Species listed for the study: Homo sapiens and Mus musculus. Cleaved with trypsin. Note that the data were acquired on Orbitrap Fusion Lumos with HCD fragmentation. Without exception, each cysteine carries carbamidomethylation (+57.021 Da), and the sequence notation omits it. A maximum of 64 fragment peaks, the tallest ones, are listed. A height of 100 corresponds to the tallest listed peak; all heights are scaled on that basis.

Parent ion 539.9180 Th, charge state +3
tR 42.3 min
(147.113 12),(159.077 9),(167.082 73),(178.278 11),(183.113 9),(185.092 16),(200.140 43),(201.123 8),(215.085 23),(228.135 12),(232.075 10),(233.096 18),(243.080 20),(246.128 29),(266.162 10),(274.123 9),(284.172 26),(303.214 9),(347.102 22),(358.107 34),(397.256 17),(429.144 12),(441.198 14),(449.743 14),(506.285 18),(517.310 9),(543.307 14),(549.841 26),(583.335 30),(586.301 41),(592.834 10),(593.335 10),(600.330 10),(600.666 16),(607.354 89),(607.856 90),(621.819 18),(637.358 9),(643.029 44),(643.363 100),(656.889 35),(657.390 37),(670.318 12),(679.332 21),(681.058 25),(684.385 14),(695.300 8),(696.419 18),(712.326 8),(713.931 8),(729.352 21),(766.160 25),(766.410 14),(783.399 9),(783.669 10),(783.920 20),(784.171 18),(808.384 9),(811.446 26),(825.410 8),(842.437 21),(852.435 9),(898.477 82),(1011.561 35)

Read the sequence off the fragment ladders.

Neutral precursor mass: 1616.732 Da, from m/z 539.9180 at charge 3+.

y ladder, read from the C-terminal end, beginning with water plus a proton (19.018):
y1 147.113: +128.095 = K
y2 284.172: +137.059 = H
y3 397.256: +113.084 = L/I
y4 583.335: +186.079 = W
y5 696.419: +113.084 = L/I
y6 811.446: +115.027 = D
y7 898.477: +87.031 = S
y8 1011.561: +113.084 = L/I
How far from the last y ion to MH+? 606.18 = a gap of unknown composition

Together the steps give {606.18}LSDLWLHK, with each open stretch written as its mass. L is written for L/I.

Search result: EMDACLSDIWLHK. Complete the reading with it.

Gap 606.18 -> EMDAC[Carbamidomethyl] (606.178)
Peptide mass: 1616.733 Da (calculated).

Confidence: almost certain
Ion assignments:
ion	m/z
y(1)	147.11
y(2)	284.17
y(3)	397.26
y(4)	583.34
y(5)	696.42
y(6)	811.45
y(7)	898.48
y(7)^2	449.74
y(8)	1011.56
y(8)^2	506.29
y(9)^2	586.30
y(10)^2	621.82
y(11)^2	679.33
y(2)-H2O	266.16
b(2)-H2O	243.08
b(3)-H2O	358.11
b(4)-H2O	429.14
a(2)	233.10
internal DAC	347.10